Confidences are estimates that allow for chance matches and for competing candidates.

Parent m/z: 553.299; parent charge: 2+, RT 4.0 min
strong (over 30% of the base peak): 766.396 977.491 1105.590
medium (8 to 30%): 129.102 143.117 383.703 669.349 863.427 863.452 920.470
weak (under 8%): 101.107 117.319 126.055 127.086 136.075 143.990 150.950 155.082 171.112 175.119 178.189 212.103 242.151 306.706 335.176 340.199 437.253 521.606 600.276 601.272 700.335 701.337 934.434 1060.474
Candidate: KGGPPPPNWR, secure
Mods: none | Chemical formula: C51H76N16O12 | Monoisotopic mass: 1104.5829 Da | Matched intensity: 72% | Cleavages seen: 6 of 9 | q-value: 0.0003 | Neutral mass: 1104.583 Da
Annotation:
| m/z | ion |
|---|---|
| 175.12 | y1 +R |
| 669.35 | y5 |
| 335.18 | y5 2+ |
| 766.40 | y6 +P |
| 383.70 | y6 2+ |
| 863.45 | y7 +P |
| 920.47 | y8 +G |
| 977.49 | y9 +G |
| 340.20 | b4 |
| 437.25 | b5 +P |
| 101.11 | a1 |
| 1105.59 | precursor |
| 127.09 | internal GP-CO |
| 155.08 | internal GP |
| 212.10 | internal PN |

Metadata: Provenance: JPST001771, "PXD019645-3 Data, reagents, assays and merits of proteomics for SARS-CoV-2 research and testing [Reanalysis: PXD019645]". Recorded for this sample: material: cells. Protease: trypsin. MS/MS acquired on Orbitrap Fusion Lumos.